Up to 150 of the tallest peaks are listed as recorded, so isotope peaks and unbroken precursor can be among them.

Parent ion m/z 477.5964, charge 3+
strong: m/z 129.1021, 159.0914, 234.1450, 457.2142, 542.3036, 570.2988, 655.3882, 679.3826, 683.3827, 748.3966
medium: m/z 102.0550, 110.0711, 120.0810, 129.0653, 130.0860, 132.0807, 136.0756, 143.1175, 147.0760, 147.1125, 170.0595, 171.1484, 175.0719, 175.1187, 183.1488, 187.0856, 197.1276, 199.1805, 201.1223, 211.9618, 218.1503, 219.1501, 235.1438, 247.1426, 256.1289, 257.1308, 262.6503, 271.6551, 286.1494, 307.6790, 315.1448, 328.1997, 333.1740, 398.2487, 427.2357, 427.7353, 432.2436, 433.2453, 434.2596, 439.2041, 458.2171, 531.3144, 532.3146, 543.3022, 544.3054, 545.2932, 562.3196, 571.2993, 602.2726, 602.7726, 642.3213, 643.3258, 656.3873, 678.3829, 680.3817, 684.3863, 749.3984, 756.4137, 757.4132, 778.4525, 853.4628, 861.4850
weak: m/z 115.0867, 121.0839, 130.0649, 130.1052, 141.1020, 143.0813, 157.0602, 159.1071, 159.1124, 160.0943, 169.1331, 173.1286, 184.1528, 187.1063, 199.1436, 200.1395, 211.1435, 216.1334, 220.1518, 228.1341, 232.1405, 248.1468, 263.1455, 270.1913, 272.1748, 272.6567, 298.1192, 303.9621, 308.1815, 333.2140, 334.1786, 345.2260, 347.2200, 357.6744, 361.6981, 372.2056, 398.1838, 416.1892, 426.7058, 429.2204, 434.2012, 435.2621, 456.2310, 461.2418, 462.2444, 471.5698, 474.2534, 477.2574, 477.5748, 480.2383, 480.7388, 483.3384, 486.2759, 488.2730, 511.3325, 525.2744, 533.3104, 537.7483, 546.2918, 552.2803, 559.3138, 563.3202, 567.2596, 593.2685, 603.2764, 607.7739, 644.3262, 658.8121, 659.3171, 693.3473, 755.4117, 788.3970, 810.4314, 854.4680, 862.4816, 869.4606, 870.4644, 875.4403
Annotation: [(147.1125, "y1 +K"), (234.1450, "y2 +S"), (333.2140, "y3 +V"), (434.2596, "y4 +T"), (562.3196, "y5 +Q"), (748.3966, "y6 +W"), (861.4850, "y7 +L"), (286.1494, "b2 +ER"), (457.2142, "b4 +NG"), (570.2988, "b5 +I"), (683.3827, "b6 +L"), (869.4606, "b7 +W"), (129.1021, "y1-H2O"), (130.0860, "y1-NH3"), (216.1334, "y2-H2O"), (544.3054, "y5-H2O"), (545.2932, "y5-NH3"), (439.2041, "b4-H2O"), (102.0550, "a1"), (429.2204, "a4"), (542.3036, "a5"), (655.3882, "a6"), (398.1838, "internal-WQT-H2O"), (416.1892, "internal-WQT"), (159.0914, "immonium W"), (130.1052, "y1-H2O iso1"), (160.0943, "immonium W iso1"), (435.2621, "y4 iso1"), (458.2171, "b4 iso1"), (543.3022, "a5 iso1"), (546.2918, "y5-NH3 iso1"), (563.3202, "y5 iso1"), (571.2993, "b5 iso1"), (656.3873, "a6 iso1"), (684.3863, "b6 iso1"), (749.3984, "y6 iso1"), (862.4816, "y7 iso1"), (870.4644, "b7 iso1")]
Sequence: ERNGILWQTVSK
Match probability: 99%
Modified residues: none
Monoisotopic mass: 1429.7678 Da
Intensity explained: 39%
Bonds covered: 9 of 11
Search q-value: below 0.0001
Protein match: Titin (Ttn, A2ASS6)
Residues: 23088-23099
Taxon: Mus musculus
Neutral mass: 1429.767 Da
Residues whose order the peaks leave open: E1-R2, N3-G4
Apparently also in the isolation window: SSVFVVDAK, 2+, precursor 476.26. Ions: b2 175.0719, y2 218.1503, y3 333.1740, y4 432.2436, y5 531.3144, y6 678.3829

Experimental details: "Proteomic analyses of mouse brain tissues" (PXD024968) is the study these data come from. The sample under study is from Mus musculus. The digesting enzyme was trypsin. The spectra come from Q Exactive HF, and fragmentation was by HCD.